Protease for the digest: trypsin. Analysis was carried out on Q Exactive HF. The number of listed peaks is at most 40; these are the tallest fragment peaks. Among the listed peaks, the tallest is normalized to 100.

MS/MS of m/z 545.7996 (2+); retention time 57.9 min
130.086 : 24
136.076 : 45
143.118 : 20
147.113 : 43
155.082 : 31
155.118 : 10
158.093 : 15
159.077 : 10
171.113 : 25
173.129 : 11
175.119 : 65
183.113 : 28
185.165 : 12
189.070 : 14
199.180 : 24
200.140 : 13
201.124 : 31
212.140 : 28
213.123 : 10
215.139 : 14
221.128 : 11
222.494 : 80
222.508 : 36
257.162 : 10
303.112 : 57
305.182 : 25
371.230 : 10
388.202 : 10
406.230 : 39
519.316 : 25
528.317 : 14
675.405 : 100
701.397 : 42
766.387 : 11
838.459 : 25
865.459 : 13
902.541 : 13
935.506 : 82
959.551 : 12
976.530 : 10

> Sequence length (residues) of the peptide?
The peptide has 11 residues.

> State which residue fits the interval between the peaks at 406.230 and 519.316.
The gap is 113.086, which matches leucine or isoleucine (L/I), residue mass 113.084.

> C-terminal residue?
Lysine [K].

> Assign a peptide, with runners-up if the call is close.
MGNIGVLTGTK [0.99]

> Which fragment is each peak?
130.086 is y1-NH3, 147.113 is y1, 189.070 is b2, 303.112 is b3, 305.182 is y3, 371.230 is internal GVLT, 406.230 is y4, 519.316 is y5, 675.405 is y7, 902.541 is y9, 959.551 is y10

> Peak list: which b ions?
b2 and b3.

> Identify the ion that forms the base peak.
mz=675.405; ion=y7; description=the last 7 residues (GVLTGTK), charge 1+

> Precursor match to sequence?
Since the calculated m/z is 545.7999, the error works out to -0.5 ppm.